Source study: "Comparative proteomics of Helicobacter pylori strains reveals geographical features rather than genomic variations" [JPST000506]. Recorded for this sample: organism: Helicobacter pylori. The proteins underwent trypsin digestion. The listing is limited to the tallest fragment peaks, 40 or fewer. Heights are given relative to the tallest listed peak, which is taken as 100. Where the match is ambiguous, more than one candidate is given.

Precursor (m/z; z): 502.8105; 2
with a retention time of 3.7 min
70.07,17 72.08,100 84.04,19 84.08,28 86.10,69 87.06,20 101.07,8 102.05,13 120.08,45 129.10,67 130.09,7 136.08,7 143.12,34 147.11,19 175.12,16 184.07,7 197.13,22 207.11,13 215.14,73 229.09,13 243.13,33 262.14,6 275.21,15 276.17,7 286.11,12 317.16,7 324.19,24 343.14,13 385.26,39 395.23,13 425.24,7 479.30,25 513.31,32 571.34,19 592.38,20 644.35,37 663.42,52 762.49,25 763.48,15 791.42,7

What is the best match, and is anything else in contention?
#1 ELVALGFKK, 99%

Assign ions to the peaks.
V immonium at 72.08, E-H2O immonium at 84.04, K-NH3 immonium at 84.08, L/I immonium at 86.10, a1 at 102.05, F immonium at 120.08, y1-H2O at 129.10, y1-NH3 at 130.09, y1 at 147.11, a2 at 215.14, b2 at 243.13, y2 at 275.21, int. FK at 276.17, b3-H2O at 324.19, b4-H2O at 395.23, y4 at 479.30, y5 at 592.38, y6 at 663.42, y7 at 762.49
Likely co-fragmented peptide: AGSFMQPLR, 2+, precursor 503.76. Ions: y1 at 175.12, y3 at 385.26, y4 at 513.31, y5 at 644.35, y6 at 791.42